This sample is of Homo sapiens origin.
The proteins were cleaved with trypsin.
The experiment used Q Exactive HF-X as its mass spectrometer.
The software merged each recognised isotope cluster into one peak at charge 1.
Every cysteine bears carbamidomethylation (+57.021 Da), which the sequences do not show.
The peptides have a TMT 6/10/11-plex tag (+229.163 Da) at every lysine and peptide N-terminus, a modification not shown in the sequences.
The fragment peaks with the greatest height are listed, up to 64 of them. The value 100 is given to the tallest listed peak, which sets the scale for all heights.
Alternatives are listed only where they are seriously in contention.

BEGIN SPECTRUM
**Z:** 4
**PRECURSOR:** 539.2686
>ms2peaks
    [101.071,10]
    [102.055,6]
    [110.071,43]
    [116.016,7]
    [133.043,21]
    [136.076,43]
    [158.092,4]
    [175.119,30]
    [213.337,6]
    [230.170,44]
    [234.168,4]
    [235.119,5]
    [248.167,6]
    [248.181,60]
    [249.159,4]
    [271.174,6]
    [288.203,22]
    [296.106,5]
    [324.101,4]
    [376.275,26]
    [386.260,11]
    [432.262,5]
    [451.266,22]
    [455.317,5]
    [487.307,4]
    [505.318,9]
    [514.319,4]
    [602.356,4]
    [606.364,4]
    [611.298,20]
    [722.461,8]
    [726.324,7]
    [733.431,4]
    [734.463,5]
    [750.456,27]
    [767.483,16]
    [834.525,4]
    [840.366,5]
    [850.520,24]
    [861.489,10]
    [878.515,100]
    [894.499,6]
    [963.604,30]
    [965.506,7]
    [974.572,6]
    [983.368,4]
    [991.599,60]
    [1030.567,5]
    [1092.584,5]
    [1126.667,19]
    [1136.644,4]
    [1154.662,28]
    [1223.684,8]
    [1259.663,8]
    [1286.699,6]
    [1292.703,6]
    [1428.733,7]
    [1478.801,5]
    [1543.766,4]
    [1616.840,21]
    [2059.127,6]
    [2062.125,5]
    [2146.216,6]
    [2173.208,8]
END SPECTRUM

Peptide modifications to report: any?
Nope.

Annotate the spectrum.
* 175.12 = y1 +R
* 288.20 = y2 +L
* 451.27 = y3 +Y
* 611.30 = y4 +C
* 726.32 = y5 +D
* 840.37 = y6 +N
* 750.46 = b4
* 878.52 = b5 +Q
* 991.60 = b6 +L
* 1154.66 = b7 +Y
* 1428.73 = b9 +CN
* 1543.77 = b10 +D
* 158.09 = y1-NH3
* 271.17 = y2-NH3
* 983.37 = y7-NH3
* 733.43 = b4-NH3
* 861.49 = b5-NH3
* 974.57 = b6-NH3
* 1136.64 = b7-H2O
* 722.46 = a4
* 850.52 = a5
* 963.60 = a6
* 1126.67 = a7
* 296.11 = internal-YC-CO
* 324.10 = internal-YC
* 101.07 = Q immonium
* 110.07 = H immonium
* 133.04 = C(cam) immonium
* 136.08 = Y immonium
* 230.17 = whole tag

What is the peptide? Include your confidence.
IRNHQLYCNDCYLR - high

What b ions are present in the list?
b4, b5, b6, b7, b9 and b10.

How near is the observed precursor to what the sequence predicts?
Error -0.4 ppm vs. calculated m/z 539.2688.